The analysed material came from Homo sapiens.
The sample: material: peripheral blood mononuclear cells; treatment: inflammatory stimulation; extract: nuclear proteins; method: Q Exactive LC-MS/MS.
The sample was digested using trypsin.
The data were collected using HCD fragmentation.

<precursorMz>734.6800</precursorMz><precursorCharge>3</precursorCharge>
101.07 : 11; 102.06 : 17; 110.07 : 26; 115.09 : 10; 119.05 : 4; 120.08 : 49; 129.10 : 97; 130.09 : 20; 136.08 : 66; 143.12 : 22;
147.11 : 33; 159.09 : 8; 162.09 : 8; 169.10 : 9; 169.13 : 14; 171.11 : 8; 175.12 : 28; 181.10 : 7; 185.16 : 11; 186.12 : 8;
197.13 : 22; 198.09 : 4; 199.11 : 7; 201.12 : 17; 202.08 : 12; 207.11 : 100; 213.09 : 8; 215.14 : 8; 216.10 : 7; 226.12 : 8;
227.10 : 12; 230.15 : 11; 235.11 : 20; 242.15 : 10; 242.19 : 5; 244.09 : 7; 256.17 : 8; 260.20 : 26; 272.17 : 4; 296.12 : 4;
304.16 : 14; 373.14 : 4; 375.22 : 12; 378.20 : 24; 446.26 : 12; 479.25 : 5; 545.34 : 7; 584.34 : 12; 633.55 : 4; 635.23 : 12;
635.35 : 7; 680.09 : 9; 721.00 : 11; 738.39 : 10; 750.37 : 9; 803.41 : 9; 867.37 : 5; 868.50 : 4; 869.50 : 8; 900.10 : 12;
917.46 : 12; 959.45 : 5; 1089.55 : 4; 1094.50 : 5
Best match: SFSNVTKQDN[Deamidated]YNEEVADLK (35%); else SFSN[Deamidated]VTKQDNYNEEVADLK (30%); else SFSNVTKQ[Deamidated]DNYNEEVADLK (20%)
The doubt is over which residue is modified.
Neutral mass: 2201.018 Da
Peak assignments (top candidate): 101.07 (imm. Q), 102.06 (imm. E), 120.08 (imm. F), 129.10 (y1-18), 130.09 (y1-17), 136.08 (imm. Y), 147.11 (y1), 207.11 (a2), 235.11 (b2), 242.19 (y2-18), 260.20 (y2), 373.14 (NEE internal), 375.22 (y3), 446.26 (y4), 803.41 (y7), 917.46 (y8)